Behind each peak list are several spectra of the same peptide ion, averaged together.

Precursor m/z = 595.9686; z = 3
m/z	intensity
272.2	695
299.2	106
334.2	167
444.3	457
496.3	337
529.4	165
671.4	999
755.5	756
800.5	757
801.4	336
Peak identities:
272.2 y5++
444.3 b4+ or y8++
529.4 a5+
671.4 y6+ or b6+
800.5 y7+
801.4 y7+ isotope
Peptide: AC[Carbamidomethyl]VLLNNNSEQPIGTR
Match confidence: probable, 90%
Modifications: carbamidomethylation on C2
Elemental formula: C73H124N24O26S
Explained intensity: 71%
Cleavages seen: 2 of 15
Protein: Large ribosomal subunit protein uL14 (rplN, P0ADY3)
Residues: 83-98
Taxon: Escherichia coli
Order not fixed by the main ion series: A1-S9, E10-Q11, P12-R16

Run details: Sample origin: Escherichia coli. The data were collected using HCD fragmentation. Expect fragment mass errors of up to 0.5 m/z.